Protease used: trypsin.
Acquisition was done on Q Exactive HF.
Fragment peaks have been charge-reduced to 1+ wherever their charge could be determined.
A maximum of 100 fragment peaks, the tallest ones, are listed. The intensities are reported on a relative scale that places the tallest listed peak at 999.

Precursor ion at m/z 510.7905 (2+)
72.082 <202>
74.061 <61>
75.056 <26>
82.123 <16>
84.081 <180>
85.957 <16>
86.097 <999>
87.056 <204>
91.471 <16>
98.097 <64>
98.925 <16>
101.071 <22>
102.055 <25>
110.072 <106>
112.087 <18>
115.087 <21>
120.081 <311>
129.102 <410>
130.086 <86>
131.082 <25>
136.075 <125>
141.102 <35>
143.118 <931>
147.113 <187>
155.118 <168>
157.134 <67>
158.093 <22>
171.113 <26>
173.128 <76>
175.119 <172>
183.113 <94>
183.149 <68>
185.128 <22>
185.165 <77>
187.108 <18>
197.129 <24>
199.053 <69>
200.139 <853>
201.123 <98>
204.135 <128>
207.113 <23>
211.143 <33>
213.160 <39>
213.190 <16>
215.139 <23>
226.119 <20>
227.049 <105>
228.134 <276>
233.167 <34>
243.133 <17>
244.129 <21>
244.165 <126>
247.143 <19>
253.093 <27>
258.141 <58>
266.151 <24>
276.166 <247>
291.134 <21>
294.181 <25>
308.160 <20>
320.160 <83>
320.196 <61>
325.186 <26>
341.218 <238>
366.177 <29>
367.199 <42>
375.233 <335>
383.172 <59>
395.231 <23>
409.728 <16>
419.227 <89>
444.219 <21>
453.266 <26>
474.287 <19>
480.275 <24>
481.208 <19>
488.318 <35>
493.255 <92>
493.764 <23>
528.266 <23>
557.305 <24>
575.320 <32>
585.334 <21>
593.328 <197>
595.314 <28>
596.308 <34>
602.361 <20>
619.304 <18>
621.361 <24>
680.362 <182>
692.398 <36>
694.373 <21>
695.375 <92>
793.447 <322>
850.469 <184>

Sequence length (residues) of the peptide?
Number of residues: 9.

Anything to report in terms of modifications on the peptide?
Yes, as follows: carbamidomethylation on the N-terminus.

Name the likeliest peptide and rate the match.
[Carbamidomethyl]-IGLSPTTFK
Reliability: 0.85

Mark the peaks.
| m/z | ion |
|---|---|
| 147.11 | y1 +K |
| 294.18 | y2 +F |
| 395.23 | y3 +T |
| 593.33 | y5 +PT |
| 680.36 | y6 +S |
| 793.45 | y7 +L |
| 850.47 | y8 +G |
| 171.11 | b1 +[Carbamidomethyl]-I |
| 228.13 | b2 +G |
| 341.22 | b3 +L |
| 129.10 | y1-H2O |
| 130.09 | y1-NH3 |
| 575.32 | y5-H2O |
| 143.12 | a1 |
| 200.14 | a2 |
| 173.13 | int(LS-CO) |
| 183.11 | int(LS-H2O) |
| 201.12 | int(LS) |
| 74.06 | T immonium |
| 84.08 | K-NH3 immonium |
| 86.10 | L/I immonium |
| 120.08 | F immonium |